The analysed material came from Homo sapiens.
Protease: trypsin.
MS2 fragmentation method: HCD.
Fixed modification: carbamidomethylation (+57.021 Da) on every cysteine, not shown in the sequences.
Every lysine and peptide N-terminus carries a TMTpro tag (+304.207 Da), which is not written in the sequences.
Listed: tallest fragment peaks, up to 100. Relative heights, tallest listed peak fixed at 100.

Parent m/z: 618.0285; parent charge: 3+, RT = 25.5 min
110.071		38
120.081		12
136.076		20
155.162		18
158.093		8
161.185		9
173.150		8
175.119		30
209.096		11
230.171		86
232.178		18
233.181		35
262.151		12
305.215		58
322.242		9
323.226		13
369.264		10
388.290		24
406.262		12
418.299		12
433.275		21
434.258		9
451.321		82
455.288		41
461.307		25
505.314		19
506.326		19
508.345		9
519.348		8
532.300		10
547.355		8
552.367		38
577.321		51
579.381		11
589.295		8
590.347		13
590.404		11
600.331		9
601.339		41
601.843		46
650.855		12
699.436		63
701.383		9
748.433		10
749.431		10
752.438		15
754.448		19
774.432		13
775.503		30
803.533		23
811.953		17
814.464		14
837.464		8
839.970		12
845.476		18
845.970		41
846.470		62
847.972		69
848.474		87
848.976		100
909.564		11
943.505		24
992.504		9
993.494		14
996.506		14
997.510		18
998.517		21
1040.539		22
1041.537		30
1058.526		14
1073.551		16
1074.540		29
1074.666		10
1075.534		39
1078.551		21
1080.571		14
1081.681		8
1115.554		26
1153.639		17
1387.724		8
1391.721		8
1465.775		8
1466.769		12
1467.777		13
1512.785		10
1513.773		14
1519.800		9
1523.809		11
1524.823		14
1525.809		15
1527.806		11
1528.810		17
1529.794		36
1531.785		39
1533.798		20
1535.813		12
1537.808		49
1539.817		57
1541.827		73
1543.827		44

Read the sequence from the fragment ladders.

Precursor record: m/z 618.0285 | charge 3+ | neutral mass 1851.064 Da.

The y ladder begins at 19.018 (water plus a proton) and is read from the C-terminus:
y1 451.321: +432.303 = K(+304.21)
y2 552.367: +101.046 = T
y3 699.436: +147.069 = F
y4 814.464: +115.028 = D
y5 943.505: +129.041 = E
y6 1058.526: +115.021 = D
y7 1115.554: +57.028 = G
Mass difference, last y ion to MH+: 736.52 = K(+304.21) with the terminal +304.21

b ions read from the N-terminal end; the starting point is a proton (1.007):
b ion 909.564: +908.557 = unidentified residues
b ion 1153.639: +244.075 = a gap (could be D + E, or M(+15.99) + P, in either order)
Remaining mass between the last b ion and MH+ - H2O: 680.42 = unidentified residues

KGDEDFTK is the matched peptide, and its calculated mass is 1851.056 Da.

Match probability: 99%
Annotation: 120.081 = imm(F), 305.215 = whole tag, 369.264 = b1²⁺, 451.321 = y1, 455.288 = b3²⁺, 552.367 = y2, 577.321 = b5²⁺, 650.855 = b6²⁺, 699.436 = y3, 701.383 = b7²⁺, 814.464 = y4, 909.564 = b3, 943.505 = y5, 1058.526 = y6, 1115.554 = y7, 1153.639 = b5